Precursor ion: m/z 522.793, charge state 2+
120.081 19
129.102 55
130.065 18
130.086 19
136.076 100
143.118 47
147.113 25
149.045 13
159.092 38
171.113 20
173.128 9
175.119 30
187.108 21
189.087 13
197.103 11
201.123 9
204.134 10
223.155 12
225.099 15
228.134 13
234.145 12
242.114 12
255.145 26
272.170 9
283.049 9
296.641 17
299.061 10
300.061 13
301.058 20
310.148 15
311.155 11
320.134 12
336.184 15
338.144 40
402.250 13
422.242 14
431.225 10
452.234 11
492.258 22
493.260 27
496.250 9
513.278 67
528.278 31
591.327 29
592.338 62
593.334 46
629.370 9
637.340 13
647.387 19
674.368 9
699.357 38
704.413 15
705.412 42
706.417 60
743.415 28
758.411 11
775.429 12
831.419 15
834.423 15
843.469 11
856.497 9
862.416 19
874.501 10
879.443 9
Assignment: STINNLGIGR
Estimated probability: 80%
Observed mass: 1043.571 Da
Fragment matches:
120.081 19 ?
129.102 55 ?
130.065 18 ?
130.086 19 ?
136.076 100 ?
143.118 47 ?
147.113 25 ?
149.045 13 ?
159.092 38 ?
171.113 20 ?
173.128 9 ?
175.119 30 y1
187.108 21 ?
189.087 13 b2
197.103 11 ?
201.123 9 ?
204.134 10 ?
223.155 12 ?
225.099 15 ?
228.134 13 ?
234.145 12 ?
242.114 12 ?
255.145 26 ?
272.170 9 ?
283.049 9 ?
296.641 17 ?
299.061 10 ?
300.061 13 ?
301.058 20 ?
310.148 15 ?
311.155 11 ?
320.134 12 ?
336.184 15 ?
338.144 40 ?
402.250 13 y4
422.242 14 ?
431.225 10 ?
452.234 11 ?
492.258 22 ?
493.260 27 ?
496.250 9 ?
513.278 67 ?
528.278 31 ?
591.327 29 ?
592.338 62 ?
593.334 46 ?
629.370 9 y6
637.340 13 ?
647.387 19 ?
674.368 9 ?
699.357 38 ?
704.413 15 ?
705.412 42 ?
706.417 60 ?
743.415 28 y7
758.411 11 ?
775.429 12 ?
831.419 15 ?
834.423 15 ?
843.469 11 ?
856.497 9 y8
862.416 19 ?
874.501 10 ?
879.443 9 ?

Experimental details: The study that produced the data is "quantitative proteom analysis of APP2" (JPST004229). Taxonomy: Arabidopsis thaliana. The study examines how Rubisco large subunit (RbcL) in Arabidopsis is processed at its N-terminus by chloroplast aminopeptidases (MetAP1C, AMPP2) and the acetyltransferase GNAT7. It asks how disrupting this pathway affects Rubisco assembly, stimulation and stability. This dataset is a quantitative proteome analysis related to AMPP2. Proteins were proteolysed with trypsin. The mass spectrometer used was Orbitrap Exploris 480, with HCD as the fragmentation method.